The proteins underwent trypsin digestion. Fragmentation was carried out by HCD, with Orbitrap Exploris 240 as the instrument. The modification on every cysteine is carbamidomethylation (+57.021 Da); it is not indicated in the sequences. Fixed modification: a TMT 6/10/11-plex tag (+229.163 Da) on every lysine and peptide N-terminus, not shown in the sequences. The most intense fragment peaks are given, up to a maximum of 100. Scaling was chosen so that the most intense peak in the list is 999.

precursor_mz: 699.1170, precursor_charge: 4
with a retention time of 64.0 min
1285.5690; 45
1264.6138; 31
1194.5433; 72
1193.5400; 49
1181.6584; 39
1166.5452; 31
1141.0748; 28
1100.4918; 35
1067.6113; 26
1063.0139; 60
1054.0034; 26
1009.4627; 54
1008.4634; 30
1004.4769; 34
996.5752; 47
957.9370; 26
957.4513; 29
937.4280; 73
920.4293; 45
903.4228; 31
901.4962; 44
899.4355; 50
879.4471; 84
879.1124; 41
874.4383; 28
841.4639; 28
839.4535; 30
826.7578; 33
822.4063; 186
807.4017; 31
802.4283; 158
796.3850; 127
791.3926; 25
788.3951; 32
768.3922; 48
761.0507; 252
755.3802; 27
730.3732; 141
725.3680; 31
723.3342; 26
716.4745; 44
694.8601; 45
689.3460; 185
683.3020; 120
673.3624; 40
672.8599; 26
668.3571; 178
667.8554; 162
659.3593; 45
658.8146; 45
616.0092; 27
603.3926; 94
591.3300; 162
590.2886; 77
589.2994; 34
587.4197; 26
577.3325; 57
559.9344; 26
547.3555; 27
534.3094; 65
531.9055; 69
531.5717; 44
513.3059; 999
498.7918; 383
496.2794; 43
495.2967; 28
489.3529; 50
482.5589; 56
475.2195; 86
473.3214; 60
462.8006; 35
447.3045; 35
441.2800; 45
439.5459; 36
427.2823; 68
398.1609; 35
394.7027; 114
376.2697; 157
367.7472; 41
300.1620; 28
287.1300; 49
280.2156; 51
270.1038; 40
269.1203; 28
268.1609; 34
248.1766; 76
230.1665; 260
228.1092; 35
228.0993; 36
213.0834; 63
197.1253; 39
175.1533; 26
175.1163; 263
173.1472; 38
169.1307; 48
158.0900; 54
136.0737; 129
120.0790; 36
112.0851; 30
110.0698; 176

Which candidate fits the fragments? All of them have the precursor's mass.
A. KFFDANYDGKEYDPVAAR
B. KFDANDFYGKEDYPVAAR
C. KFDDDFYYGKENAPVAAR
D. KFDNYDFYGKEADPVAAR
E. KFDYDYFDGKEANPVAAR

A - KFFDANYDGKEYDPVAAR. The b and y ion matches total 21 for A, 11 for B, 6 for C, 7 for D and 6 for E.

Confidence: high
Annotation: 112.0851 imm(R-NH3) | 120.0790 imm(F) | 136.0737 imm(Y) | 158.0900 y1-NH3 | 169.1307 internal PV-CO | 175.1163 y1 | 197.1253 internal PV | 213.0834 internal DP | 230.1665 intact tag | 268.1609 internal PVA | 300.1620 y3-NH3 | 367.7472 b2^2 | 441.2800 b3^2 | 496.2794 y5-NH3 | 498.7918 b4^2 | 513.3059 y5 | 534.3094 b5^2 | 587.4197 b1 | 591.3300 b6^2 | 667.8554 y10^2 | 668.3571 b11^3 | 672.8599 b7^2 | 673.3624 b7^2+i | 694.8601 p-NH3^4 | 716.4745 b2-H2O | 725.3680 y11^2 | 730.3732 b8^2 | 761.0507 b13^3 | 791.3926 y7 | 899.4355 y14^2 | 920.4293 y8 | 996.5752 b4 | 1067.6113 b5 | 1141.0748 b13^2 | 1181.6584 b6